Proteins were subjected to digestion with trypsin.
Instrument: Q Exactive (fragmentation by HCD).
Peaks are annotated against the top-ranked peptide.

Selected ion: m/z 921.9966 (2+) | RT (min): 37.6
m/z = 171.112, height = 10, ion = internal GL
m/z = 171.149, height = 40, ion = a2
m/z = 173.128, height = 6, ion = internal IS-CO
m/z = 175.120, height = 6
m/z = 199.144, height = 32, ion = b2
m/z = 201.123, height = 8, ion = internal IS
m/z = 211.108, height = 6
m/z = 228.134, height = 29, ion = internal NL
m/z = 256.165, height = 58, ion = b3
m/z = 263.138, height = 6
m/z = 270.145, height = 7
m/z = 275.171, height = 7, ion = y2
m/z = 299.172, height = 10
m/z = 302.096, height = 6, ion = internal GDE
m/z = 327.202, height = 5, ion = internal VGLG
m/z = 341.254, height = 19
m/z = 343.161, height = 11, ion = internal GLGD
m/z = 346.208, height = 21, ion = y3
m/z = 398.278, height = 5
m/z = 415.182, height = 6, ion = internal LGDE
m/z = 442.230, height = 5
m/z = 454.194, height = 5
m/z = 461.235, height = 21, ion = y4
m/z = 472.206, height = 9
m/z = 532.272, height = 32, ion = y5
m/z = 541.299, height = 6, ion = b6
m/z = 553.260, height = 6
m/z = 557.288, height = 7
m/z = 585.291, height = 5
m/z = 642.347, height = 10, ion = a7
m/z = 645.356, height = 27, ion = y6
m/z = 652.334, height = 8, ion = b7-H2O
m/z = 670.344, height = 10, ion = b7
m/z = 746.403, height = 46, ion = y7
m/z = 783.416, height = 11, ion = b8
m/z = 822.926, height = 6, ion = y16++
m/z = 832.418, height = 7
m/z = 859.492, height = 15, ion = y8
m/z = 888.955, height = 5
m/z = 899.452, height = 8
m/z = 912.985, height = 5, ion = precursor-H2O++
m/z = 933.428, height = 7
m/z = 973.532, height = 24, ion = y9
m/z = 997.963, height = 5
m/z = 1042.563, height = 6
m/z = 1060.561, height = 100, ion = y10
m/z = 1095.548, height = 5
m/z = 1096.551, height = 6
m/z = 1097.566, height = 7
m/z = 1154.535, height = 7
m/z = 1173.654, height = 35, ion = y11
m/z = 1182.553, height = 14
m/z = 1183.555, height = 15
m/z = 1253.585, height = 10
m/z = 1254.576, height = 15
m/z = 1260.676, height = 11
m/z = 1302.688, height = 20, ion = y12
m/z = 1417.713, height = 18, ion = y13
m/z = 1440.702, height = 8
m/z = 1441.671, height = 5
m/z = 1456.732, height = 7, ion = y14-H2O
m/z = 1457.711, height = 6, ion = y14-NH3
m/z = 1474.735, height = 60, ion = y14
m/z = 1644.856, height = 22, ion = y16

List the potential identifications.
1. VVGLGDEISNLTLADAQK [99%]

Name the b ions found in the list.
b2, b3, b6, b7 and b8.

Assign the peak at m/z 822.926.
m/z 822.926 represents y16++, namely the last 16 residues (GLGDEISNLTLADAQK), charge 2+.

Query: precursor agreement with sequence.
Theoretical m/z 921.9940; mass error +2.8 ppm.